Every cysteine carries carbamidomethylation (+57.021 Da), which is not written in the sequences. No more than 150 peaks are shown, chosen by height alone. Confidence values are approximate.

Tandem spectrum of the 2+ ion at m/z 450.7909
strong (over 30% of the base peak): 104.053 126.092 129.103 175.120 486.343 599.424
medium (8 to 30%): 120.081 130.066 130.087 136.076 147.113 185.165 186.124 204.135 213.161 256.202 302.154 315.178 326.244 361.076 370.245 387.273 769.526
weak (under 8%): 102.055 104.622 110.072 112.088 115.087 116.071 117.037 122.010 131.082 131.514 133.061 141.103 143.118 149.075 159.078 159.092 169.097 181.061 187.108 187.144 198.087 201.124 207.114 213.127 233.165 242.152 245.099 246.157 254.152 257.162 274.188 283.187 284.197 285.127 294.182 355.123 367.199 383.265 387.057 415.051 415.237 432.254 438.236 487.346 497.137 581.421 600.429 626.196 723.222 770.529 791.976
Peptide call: MK[Acetyl]LVLVR (70%) / [Acetyl]-MKLVLVR (30%)
The peaks do not settle the modification site.
Observed mass: 899.567 Da
Assigned peaks under the best match:
* 175.12 = y1
* 274.19 = y2
* 387.27 = y3
* 486.34 = y4
* 599.42 = y5
* 769.53 = y6
* 302.15 = b2
* 415.24 = b3
* 257.16 = y2-NH3
* 370.25 = y3-NH3
* 285.13 = b2-NH3
* 185.17 = int(LV-CO)
* 213.16 = int(LV)
* 256.20 = int(K[Acetyl]L-CO)
* 284.20 = int(K[Acetyl]L)
* 326.24 = int(LVL)
* 383.27 = int(K[Acetyl]LV)
* 104.05 = imm M
* 112.09 = imm R-NH3
* 126.09 = imm K(ac)-NH3
* 143.12 = imm K(ac)
* 487.35 = y4 isotope
* 600.43 = y5 isotope
* 770.53 = y6 isotope

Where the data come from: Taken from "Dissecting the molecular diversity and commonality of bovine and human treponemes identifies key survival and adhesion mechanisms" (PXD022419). Sample conditions: material: cell pellet. The protease used was trypsin. The experiment used Q Exactive as its mass spectrometer.